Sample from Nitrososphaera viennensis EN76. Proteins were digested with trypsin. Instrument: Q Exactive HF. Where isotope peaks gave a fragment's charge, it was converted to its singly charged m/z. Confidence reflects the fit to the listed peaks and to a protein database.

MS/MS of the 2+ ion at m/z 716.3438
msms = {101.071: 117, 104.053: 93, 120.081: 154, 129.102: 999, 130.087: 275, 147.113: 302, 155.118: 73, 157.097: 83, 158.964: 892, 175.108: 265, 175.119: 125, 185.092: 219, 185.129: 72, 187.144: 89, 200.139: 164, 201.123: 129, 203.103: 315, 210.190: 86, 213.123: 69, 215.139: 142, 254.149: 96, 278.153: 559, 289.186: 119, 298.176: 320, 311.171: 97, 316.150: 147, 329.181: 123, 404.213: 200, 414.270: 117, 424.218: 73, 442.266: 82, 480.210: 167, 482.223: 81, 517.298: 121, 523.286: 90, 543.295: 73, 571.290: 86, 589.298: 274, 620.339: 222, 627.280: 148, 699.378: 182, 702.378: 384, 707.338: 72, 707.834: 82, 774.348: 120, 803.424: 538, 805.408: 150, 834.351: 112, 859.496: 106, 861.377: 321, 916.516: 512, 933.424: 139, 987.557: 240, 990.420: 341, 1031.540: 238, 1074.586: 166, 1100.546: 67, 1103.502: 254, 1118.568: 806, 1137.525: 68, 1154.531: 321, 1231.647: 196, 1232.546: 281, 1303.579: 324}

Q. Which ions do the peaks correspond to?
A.
  104.053 M immonium
  120.081 F immonium
  129.102 y1-18
  130.087 y1-17
  147.113 y1
  200.139 b2
  278.153 y2
  311.171 b3-18
  329.181 b3
  414.270 a4
  442.266 b4
  480.210 y4
  627.280 y5
  707.338 precursor-18^2
  707.834 precursor-17^2
  774.348 y6
  805.408 b7
  861.377 y7
  990.420 y8
  1103.502 y9
  1154.531 b10
  1232.546 y10
  1303.579 y11

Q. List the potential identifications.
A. KAEIESFFSDMK (99%)

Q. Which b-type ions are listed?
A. b2, b3, b4, b7 and b10.

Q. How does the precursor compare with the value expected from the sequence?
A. -1.5 ppm, based on a calculated m/z of 716.3449.

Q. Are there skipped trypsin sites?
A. Yes: after K1 (1 in all).

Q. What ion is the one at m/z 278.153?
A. Identity of m/z 278.153: y2 - the last 2 residues (MK), charge 1+.